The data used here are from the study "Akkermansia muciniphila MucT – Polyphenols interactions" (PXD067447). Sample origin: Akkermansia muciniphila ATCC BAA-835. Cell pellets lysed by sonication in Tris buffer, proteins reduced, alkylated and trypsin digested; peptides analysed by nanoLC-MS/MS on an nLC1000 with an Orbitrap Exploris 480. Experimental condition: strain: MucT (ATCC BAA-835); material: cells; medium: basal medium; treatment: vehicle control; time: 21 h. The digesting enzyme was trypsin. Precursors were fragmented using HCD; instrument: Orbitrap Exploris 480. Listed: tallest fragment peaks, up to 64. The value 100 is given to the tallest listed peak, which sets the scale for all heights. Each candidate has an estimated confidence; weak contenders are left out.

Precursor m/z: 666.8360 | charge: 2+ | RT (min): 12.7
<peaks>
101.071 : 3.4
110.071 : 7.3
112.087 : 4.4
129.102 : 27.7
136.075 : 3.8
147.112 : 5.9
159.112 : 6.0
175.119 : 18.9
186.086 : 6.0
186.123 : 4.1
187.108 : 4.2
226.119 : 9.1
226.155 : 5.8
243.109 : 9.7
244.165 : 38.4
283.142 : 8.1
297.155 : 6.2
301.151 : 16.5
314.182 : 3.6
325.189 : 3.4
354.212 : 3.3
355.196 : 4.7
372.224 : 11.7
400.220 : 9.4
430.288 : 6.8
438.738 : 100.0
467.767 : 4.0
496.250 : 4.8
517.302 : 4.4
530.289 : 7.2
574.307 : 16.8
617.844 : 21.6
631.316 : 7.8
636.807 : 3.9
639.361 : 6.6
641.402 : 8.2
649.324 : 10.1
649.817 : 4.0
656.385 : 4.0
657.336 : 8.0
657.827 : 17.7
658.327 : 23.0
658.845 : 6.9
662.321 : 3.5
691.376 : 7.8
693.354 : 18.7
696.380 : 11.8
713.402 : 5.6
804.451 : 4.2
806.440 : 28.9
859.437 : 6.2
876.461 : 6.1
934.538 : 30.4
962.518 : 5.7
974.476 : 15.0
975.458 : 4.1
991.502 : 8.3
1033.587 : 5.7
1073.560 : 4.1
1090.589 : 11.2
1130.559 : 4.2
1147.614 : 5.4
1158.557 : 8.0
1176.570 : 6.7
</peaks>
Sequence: ANGVDYGPEVRR
ID confidence: 99%
Modified residues: none
Chemical formula: C56H89N19O19
Calculated mass: 1331.6582 Da
Explained intensity: 40%
Bond coverage: 9 of 11
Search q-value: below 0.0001
From protein: oxoglutarate dehydrogenase (succinyl-transferring) (Amuc_1693, B2UM67)
Protein's organism: Akkermansia muciniphila
Neutral mass: 1331.657 Da
Residues the ladder does not order: P8-E9, V10-R11
Peaks accounted for:
- imm. R-NH3, 112.087
- imm. Y, 136.075
- y1, 175.119
- b2, 186.086
- b3, 243.109
- y3, 430.288
- y7 2+, 438.738
- y8 2+, 496.250
- y11 2+, 631.316
- y5-NH3, 639.361
- y5, 656.385
- precursor-H2O 2+, 657.827
- precursor-NH3 2+, 658.327
- y6-NH3, 696.380
- y6, 713.402
- y7-NH3, 859.437
- y7, 876.461
- y8-NH3, 974.476
- y8, 991.502
- y10-NH3, 1130.559
- b11, 1158.557
Probably mixed in: VSNVKLYSAQPK [z=2] - y1 147.112, b2 187.108, y2 244.165, b3 301.151, y3 372.224, b4 400.220, y5 530.289, b6 641.402, y6 693.354, y7 806.440, y8 934.538, b10 1090.589